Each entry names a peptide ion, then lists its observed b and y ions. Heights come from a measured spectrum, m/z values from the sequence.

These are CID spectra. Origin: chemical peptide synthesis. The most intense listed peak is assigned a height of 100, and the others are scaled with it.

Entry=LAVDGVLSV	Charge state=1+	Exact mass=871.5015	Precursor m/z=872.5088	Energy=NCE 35
#,M/Z,RelativeIntensity [%],annotation
1,284.197,2,b3
2,318.202,4,y3
3,399.224,3,b4
4,417.271,2,y4
5,456.245,37,b5
6,474.292,5,y5
7,555.314,52,b6
8,589.319,53,y6
9,668.398,100,b7
10,688.388,87,y7
11,755.430,75,b8
12,759.425,7,y8

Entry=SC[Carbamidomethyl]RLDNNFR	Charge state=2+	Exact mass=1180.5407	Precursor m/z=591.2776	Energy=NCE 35
#,M/Z,RelativeIntensity [%],annotation
1,175.119,4,y1
2,248.070,5,b2
3,259.131,1,b4(2+)
4,322.187,5,y2
5,333.154,1,y5(2+)
6,404.171,9,b3
7,430.688,1,b7(2+)
8,436.230,4,y3
9,467.746,7,y7(2+)
10,504.222,5,b8(2+)
11,517.255,7,b4
12,547.762,6,y8(2+)
13,550.273,100,y4
14,632.282,84,b5
15,665.300,16,y5
16,746.325,5,b6
17,778.384,24,y6
18,860.368,10,b7
19,934.485,1,y7
20,1007.436,18,b8

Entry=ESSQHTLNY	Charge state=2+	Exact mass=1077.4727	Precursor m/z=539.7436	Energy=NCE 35
#,M/Z,RelativeIntensity [%],annotation
1,182.081,69,y1
2,217.082,6,b2
3,285.119,1,b5(2+)
4,296.124,100,y2
5,304.114,1,b3
6,324.161,1,y5(2+)
7,388.190,2,y6(2+)
8,392.185,10,b7(2+)
9,409.208,11,y3
10,431.706,39,y7(2+)
11,432.173,11,b4
12,449.207,97,b8(2+)
13,475.222,7,y8(2+)
14,510.256,10,y4
15,569.231,9,b5
16,647.315,11,y5
17,670.279,7,b6
18,775.373,4,y6
19,783.363,78,b7
20,862.405,27,y7
21,897.406,49,b8
22,949.437,2,y8

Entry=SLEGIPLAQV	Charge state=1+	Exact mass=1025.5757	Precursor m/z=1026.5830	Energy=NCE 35
#,M/Z,RelativeIntensity [%],annotation
1,317.182,1,y3
2,330.166,1,b3
3,387.187,1,b4
4,430.266,1,y4
5,500.271,3,b5
6,527.319,100,y5
7,597.324,2,b6
8,640.403,2,y6
9,697.424,3,y7
10,710.408,6,b7
11,781.445,22,b8
12,826.467,4,y8
13,909.504,26,b9
14,939.551,1,y9

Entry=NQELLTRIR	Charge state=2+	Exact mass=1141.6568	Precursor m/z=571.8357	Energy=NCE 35
#,M/Z,RelativeIntensity [%],annotation
1,175.119,30,y1
2,243.109,35,b2
3,273.180,1,y4(2+)
4,288.203,20,y2
5,329.722,3,y5(2+)
6,372.151,48,b3
7,386.264,100,y6(2+)
8,428.238,10,b7(2+)
9,444.304,5,y3
10,450.785,35,y7(2+)
11,485.235,32,b4
12,514.814,25,y8(2+)
13,545.352,37,y4
14,598.320,18,b5
15,658.436,26,y5
16,699.367,4,b6
17,771.520,27,y6
18,855.468,44,b7
19,900.562,17,y7
20,968.552,74,b8
21,1028.621,1,y8

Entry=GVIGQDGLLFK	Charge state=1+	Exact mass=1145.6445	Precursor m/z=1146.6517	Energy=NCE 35
#,M/Z,RelativeIntensity [%],annotation
1,327.203,1,b4
2,407.265,10,y3
3,455.261,3,b5
4,520.349,5,y4
5,570.288,5,b6
6,577.371,100,y5
7,627.310,4,b7
8,692.398,23,y6
9,740.394,23,b8
10,820.456,3,y7
11,853.478,23,b9
12,877.478,56,y8
13,990.562,39,y9
14,1000.546,19,b10
15,1089.630,1,y10

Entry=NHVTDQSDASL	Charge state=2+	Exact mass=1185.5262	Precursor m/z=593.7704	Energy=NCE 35
#,M/Z,RelativeIntensity [%],annotation
1,219.134,18,y2
2,252.109,1,b2
3,290.171,3,y3
4,348.159,1,b6(2+)
5,351.178,2,b3
6,391.675,1,b7(2+)
7,405.198,2,y4
8,449.188,7,b8(2+)
9,452.225,5,b4
10,484.707,28,b9(2+)
11,492.230,7,y5
12,528.223,100,b10(2+)
13,536.749,1,y10(2+)
14,567.252,12,b5
15,620.289,3,y6
16,695.311,11,b6
17,735.316,3,y7
18,782.343,7,b7
19,836.363,1,y8
20,897.370,11,b8
21,935.432,1,y9
22,968.407,43,b9
23,1055.439,8,b10
24,1072.491,1,y10

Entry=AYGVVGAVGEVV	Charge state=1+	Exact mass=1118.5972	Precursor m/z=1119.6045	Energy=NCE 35
#,M/Z,RelativeIntensity [%],annotation
1,346.197,1,y3
2,391.198,1,b4
3,403.219,1,y4
4,490.266,1,b5
5,502.287,3,y5
6,547.287,2,b6
7,573.324,3,y6
8,618.325,11,b7
9,630.346,6,y7
10,717.393,25,b8
11,729.414,5,y8
12,774.414,4,b9
13,828.483,1,y9
14,885.504,14,y10
15,903.457,47,b10
16,1002.525,100,b11
17,1048.567,1,y11